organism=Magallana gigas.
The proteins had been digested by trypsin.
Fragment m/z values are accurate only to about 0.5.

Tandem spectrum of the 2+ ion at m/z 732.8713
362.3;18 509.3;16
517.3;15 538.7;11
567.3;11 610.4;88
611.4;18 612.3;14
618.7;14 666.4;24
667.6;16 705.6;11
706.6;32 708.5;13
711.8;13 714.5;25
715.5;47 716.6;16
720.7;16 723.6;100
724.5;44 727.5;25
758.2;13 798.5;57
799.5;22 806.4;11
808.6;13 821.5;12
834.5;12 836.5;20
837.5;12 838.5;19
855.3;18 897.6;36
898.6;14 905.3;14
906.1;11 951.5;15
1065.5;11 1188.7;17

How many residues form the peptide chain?
Number of residues: 13.

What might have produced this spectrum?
{"LDGNNDLITFSQK": "high"}

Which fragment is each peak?
362.3 y3 | 509.3 y4 | 610.4 y5 | 611.4 y5 isotope | 723.6 y6 | 724.5 y6 isotope | 836.5 y7 | 838.5 b8-NH3 | 855.3 b8 | 951.5 y8 | 1065.5 y9

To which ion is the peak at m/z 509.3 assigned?
The annotation at m/z 509.3 is y4, which stands for the last 4 residues (FSQK), charge 1+.

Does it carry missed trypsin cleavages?
No, none.

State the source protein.
Isocitrate dehydrogenase [NADP] (Q5QGY7), residues 387 to 399.

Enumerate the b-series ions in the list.
b8.